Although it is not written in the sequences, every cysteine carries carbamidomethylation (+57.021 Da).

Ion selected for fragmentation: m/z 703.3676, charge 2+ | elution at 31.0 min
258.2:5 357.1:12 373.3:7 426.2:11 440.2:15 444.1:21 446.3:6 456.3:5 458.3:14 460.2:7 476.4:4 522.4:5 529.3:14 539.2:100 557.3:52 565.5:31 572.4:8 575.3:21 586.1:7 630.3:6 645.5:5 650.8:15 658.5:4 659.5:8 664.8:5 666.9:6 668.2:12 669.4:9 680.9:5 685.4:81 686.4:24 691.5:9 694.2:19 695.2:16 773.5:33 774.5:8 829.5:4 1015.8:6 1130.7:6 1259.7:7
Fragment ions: 476.4 [y4], 773.5 [y7 +PVT], 1015.8 [y10 +GGK], 565.5 [y11++ +N], 829.5 [b8], 1130.7 [b11 +TSL], 1259.7 [b12 +E], 258.2 [y2-H2O], 458.3 [y4-H2O], 658.5 [y6-H2O], 659.5 [y6-NH3], 373.3 [b3-H2O], 694.2 [precursor-H2O++], 774.5 [y7 13C]
ID: FENGGKPVTSLEK, probability 0.98
Modifications: none; Elemental formula: C62H100N16O21; Theoretical neutral mass: 1404.7249 Da; Explained intensity: 25%; Bond coverage: 7 of 12; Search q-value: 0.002; Species: Bacillus subtilis; Neutral mass: 1404.721 Da

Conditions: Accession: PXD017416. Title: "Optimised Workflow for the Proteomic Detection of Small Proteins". Sample species: Bacillus subtilis subsp. subtilis str. 168. The sample: strain: 168 trp+; material: cells; extract: trypsin digest; method: LTQ Orbitrap Elite, CID. Digestion was done with trypsin. How were the ions fragmented? By CID. Fragments were measured at unit resolution, so match them within 0.5 m/z.